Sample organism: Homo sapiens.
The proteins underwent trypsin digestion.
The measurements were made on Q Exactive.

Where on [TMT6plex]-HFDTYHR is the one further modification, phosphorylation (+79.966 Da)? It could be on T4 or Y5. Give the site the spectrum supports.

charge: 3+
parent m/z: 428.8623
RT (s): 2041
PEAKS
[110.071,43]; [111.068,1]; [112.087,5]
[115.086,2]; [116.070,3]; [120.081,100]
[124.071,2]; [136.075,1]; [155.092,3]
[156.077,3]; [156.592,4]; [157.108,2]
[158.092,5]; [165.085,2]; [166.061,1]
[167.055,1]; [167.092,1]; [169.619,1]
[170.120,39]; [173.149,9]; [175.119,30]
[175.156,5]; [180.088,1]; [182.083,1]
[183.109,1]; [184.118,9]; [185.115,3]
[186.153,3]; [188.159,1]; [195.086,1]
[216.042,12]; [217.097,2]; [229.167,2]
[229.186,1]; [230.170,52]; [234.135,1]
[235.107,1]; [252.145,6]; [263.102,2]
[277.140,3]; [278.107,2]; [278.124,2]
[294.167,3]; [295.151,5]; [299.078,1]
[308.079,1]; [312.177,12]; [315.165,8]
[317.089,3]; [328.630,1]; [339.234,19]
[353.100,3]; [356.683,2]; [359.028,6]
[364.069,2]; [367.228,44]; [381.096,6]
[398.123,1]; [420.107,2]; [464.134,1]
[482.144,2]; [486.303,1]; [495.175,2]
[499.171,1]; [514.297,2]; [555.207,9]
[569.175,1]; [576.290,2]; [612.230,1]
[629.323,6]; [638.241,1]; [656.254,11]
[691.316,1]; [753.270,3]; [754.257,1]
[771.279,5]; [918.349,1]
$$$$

It is on Y5, making the peptide [TMT6plex]-HFDTY[Phospho]HR. The modification must be on Y5, not on T4, to fit y3^2+ at 278.107 and y3 at 555.207.

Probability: 0.99
Annotation: 175.119 -> y1 | 312.177 -> y2 | 156.592 -> y2^2+ | 555.207 -> y3 | 278.107 -> y3^2+ | 656.254 -> y4 | 328.630 -> y4^2+ | 771.279 -> y5 | 918.349 -> y6 | 367.228 -> b1 | 184.118 -> b1^2+ | 514.297 -> b2 | 629.323 -> b3 | 315.165 -> b3^2+ | 157.108 -> y1-H2O | 158.092 -> y1-NH3 | 294.167 -> y2-H2O | 295.151 -> y2-NH3 | 638.241 -> y4-H2O | 753.270 -> y5-H2O | 754.257 -> y5-NH3 | 356.683 -> b4-H2O^2+ | 339.234 -> a1 | 486.303 -> a2 | 235.107 -> FD-CO internal | 263.102 -> FD internal | 353.100 -> Y[Phospho]H-CO internal | 381.096 -> Y[Phospho]H internal | 464.134 -> TY[Phospho]H-H2O internal | 482.144 -> TY[Phospho]H internal | 110.071 -> H immonium | 112.087 -> R-NH3 immonium | 120.081 -> F immonium | 136.075 -> Y immonium | 216.042 -> Y(ph) immonium | 230.170 -> whole tag